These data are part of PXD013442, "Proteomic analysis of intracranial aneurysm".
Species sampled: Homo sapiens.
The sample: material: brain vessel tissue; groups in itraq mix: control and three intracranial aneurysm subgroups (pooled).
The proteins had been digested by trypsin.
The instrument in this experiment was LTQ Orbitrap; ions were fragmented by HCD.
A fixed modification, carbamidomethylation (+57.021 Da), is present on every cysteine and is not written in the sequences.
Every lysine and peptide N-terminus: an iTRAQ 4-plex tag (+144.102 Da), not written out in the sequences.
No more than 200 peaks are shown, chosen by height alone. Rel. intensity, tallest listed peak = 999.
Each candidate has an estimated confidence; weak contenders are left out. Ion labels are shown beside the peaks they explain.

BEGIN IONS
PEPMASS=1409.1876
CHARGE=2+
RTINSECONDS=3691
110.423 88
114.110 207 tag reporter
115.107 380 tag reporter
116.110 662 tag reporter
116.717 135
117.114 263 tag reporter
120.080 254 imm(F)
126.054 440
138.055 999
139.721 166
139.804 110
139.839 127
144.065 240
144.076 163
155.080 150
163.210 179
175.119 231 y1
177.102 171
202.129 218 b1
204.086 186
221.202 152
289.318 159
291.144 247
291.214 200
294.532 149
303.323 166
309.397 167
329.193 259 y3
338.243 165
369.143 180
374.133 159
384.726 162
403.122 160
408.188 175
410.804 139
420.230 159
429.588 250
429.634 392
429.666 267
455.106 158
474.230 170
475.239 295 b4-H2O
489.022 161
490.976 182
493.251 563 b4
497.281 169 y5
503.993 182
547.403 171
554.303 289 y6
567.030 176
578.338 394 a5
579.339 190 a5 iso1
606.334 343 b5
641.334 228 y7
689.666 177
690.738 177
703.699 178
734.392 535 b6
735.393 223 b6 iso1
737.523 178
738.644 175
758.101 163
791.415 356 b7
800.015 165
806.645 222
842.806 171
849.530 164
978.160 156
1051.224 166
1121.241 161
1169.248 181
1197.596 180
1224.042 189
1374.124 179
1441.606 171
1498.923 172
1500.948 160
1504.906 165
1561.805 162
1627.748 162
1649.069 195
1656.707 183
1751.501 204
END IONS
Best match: GFSGLQGPP(+15.99)GPPGSPGEQGPSGASGPAGPR
Conf.: long shot, 10%
Competing matches: GFSGLQGPPGPP(+15.99)GSPGEQGPSGASGPAGPR - long shot, 10%; GFSGLQGPPGPPGSP(+15.99)GEQGPSGASGPAGPR - long shot, 10%